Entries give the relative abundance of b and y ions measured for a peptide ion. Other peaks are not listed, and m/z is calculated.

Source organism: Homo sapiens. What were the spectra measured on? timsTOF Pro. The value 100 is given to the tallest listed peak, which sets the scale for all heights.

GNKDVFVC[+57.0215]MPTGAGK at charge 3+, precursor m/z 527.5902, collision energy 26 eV
1) 265.650=83 = y6++
2) 332.193=38 = y4+
3) 411.186=30 = y8++
4) 415.194=20 = b4+
5) 433.241=21 = y5+
6) 514.262=28 = b5+
7) 530.293=100 = y6+
8) 661.330=62 = b6+
9) 661.334=55 = y7+
10) 760.399=21 = b7+
11) 821.364=36 = y8+
12) 920.429=28 = b8+
13) 920.433=32 = y9+
14) 1051.470=24 = b9+

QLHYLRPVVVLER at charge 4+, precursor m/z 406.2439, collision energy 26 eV
1) 304.162=59 = y2+
2) 379.209=45 = b3+
3) 406.255=30 = y7++
4) 417.246=94 = y3+
5) 516.314=55 = y4+
6) 540.848=76 = y9++
7) 542.272=59 = b4+
8) 615.382=36 = y5+
9) 622.380=66 = y10++
10) 690.909=59 = y11++
11) 714.451=51 = y6+
12) 811.504=100 = y7+

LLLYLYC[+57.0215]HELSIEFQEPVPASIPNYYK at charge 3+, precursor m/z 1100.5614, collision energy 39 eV
1) 237.123=16 = y3++
2) 310.176=29 = y2+
3) 340.259=34 = b3+
4) 473.239=36 = y3+
5) 503.323=23 = b4+
6) 526.774=30 = y9++
7) 576.308=46 = y10++
8) 587.282=20 = y4+
9) 603.305=43 = b9++
10) 616.407=49 = b5+
11) 624.835=59 = y11++
12) 684.335=100 = y5+
13) 689.356=48 = y12++
14) 703.363=25 = b11++
15) 753.385=42 = y13++
16) 779.470=57 = b6+
17) 797.419=27 = y6+
18) 824.426=27 = b13++
19) 826.920=36 = y14++
20) 884.451=22 = y7+
21) 891.441=33 = y15++
22) 939.501=28 = b7+
23) 955.488=21 = y8+
24) 961.990=29 = b15++
25) 991.499=41 = y17++
26) 1026.511=31 = b16++
27) 1052.541=27 = y9+
28) 1075.037=37 = b17++
29) 1124.572=51 = b18++
30) 1151.609=20 = y10+
31) 1248.662=51 = y11+
32) 1377.705=9 = y12+

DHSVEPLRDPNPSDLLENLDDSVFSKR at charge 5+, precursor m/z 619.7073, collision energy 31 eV
1) 253.093=43 = b2+
2) 362.211=95 = y6++
3) 439.194=44 = b4+
4) 525.254=65 = b9++
5) 537.314=40 = y4+
6) 568.236=29 = b5+
7) 590.801=100 = y10++
8) 630.802=68 = b11++
9) 636.383=64 = y5+
10) 665.289=46 = b6+
11) 723.415=64 = y6+
12) 780.358=66 = b14++
13) 825.920=18 = y14++
14) 838.442=9 = y7+
15) 953.469=7 = y8+
16) 1049.501=20 = b9+
17) 1066.553=49 = y9+

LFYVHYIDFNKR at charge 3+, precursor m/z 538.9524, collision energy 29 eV
1) 546.783=100 = y8++
2) 564.325=73 = y4+
3) 677.849=87 = y10++
4) 679.352=48 = y5+
5) 751.383=46 = y11++
6) 792.436=23 = y6+
7) 955.500=32 = y7+
8) 1092.558=60 = y8+
9) 1191.627=45 = y9+

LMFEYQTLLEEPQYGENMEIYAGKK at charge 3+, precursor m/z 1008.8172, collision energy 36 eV
1) 245.132=100 = b2+
2) 275.208=52 = y2+
3) 332.229=61 = y3+
4) 392.200=87 = b3+
5) 403.266=64 = y4+
6) 521.243=59 = b4+
7) 566.330=63 = y5+
8) 620.306=58 = y11++
9) 679.414=27 = y6+
10) 684.306=54 = b5+
11) 701.837=64 = y12++
12) 808.456=62 = y7+
13) 812.365=46 = b6+
14) 814.393=44 = y14++
15) 878.914=53 = y15++
16) 913.412=48 = b7+
17) 939.497=28 = y8+
18) 943.435=49 = y16++
19) 999.977=40 = y17++
20) 1026.496=34 = b8+
21) 1056.520=46 = y18++
22) 1107.043=83 = y19++
23) 1171.073=28 = y20++
24) 1239.604=15 = y11+
25) 1252.604=32 = y21++
26) 1317.126=38 = y22++
27) 1390.660=65 = y23++

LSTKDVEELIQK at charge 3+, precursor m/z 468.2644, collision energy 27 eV
1) 275.171=100 = y2+
2) 388.255=43 = y3+
3) 501.340=61 = y4+
4) 545.293=32 = b5+
5) 551.311=74 = y9++
6) 630.382=77 = y5+
7) 644.361=64 = b6+
8) 645.351=73 = y11++
9) 759.425=61 = y6+
10) 773.404=10 = b7+
11) 858.493=53 = y7+
12) 902.447=35 = b8+
13) 973.520=7 = y8+
14) 1101.615=41 = y9+

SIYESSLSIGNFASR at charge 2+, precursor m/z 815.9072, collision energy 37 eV
1) 262.151=35 = y2+
2) 364.187=24 = b3+
3) 480.257=23 = y4+
4) 493.229=53 = b4+
5) 580.261=41 = b5+
6) 594.299=24 = y5+
7) 651.321=100 = y6+
8) 667.293=33 = b6+
9) 764.405=78 = y7+
10) 780.377=27 = b7+
11) 851.437=56 = y8+
12) 867.409=21 = b8+
13) 964.521=27 = y9+
14) 1051.553=34 = y10+
15) 1138.585=21 = y11+
16) 1267.628=21 = y12+

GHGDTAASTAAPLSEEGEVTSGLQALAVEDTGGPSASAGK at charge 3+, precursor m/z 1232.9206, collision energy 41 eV
1) 362.203=99 = y4+
2) 433.241=33 = y5+
3) 610.258=98 = b7+
4) 617.325=83 = y7+
5) 674.347=66 = y8+
6) 697.290=56 = b8+
7) 715.860=27 = y16++
8) 731.368=79 = y9+
9) 779.889=56 = y17++
10) 832.416=57 = y10+
11) 836.431=80 = y18++
12) 841.369=42 = b18++
13) 869.375=29 = b10+
14) 890.903=100 = b19++
15) 940.412=45 = b11+
16) 941.427=38 = b20++
17) 947.443=60 = y11+
18) 958.982=81 = y21++
19) 984.943=67 = b21++
20) 1008.516=94 = y22++
21) 1013.453=42 = b22++
22) 1037.465=60 = b12+
23) 1069.995=86 = b23++
24) 1076.485=18 = y12+
25) 1134.025=63 = b24++
26) 1166.069=57 = y25++
27) 1169.543=51 = b25++
28) 1175.554=46 = y13+
29) 1237.581=9 = b14+
30) 1246.591=64 = y14+
31) 1261.604=38 = b27++
32) 1311.138=55 = b28++
33) 1359.675=38 = y15+
34) 1379.175=52 = y29++

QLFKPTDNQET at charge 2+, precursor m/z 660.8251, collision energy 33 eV
1) 242.150=94 = b2+
2) 249.108=81 = y2+
3) 389.218=90 = b3+
4) 491.210=100 = y4+
5) 715.414=88 = b6+
6) 804.337=79 = y7+
7) 932.432=60 = y8+
8) 944.484=54 = b8+
9) 1072.542=50 = b9+
10) 1079.500=11 = y9+

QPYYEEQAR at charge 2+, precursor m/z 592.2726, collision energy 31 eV
1) 246.156=84 = y2+
2) 503.257=100 = y4+
3) 632.300=82 = y5+
4) 795.363=94 = y6+
5) 958.427=100 = y7+
6) 1055.479=62 = y8+